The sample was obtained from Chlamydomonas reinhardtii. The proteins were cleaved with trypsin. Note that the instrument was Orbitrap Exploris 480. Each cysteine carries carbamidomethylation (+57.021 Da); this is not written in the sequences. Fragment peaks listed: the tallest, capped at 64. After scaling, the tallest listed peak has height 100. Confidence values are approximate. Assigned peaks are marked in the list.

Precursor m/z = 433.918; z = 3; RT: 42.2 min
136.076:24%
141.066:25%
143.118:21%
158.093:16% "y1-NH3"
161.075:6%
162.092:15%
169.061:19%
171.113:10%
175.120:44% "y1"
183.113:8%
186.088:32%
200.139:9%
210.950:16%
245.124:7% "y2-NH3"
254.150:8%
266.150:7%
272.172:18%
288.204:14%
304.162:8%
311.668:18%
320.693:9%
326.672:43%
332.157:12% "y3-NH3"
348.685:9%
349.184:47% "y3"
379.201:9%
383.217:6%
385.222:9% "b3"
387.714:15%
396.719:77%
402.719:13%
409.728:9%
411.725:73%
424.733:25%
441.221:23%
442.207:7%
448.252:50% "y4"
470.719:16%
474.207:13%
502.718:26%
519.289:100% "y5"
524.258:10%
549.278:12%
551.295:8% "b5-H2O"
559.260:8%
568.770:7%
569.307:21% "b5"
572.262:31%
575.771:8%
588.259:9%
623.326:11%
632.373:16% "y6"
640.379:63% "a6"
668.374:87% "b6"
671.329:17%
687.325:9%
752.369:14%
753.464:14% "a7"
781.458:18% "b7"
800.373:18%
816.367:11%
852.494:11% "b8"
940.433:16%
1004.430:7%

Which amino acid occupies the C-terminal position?
R (arginine).

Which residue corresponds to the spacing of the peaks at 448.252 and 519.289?
Delta = 71.037; match: alanine (A) (residue mass 71.037).

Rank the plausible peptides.
LDRPSVIAVSSR
Confidence in the match: very high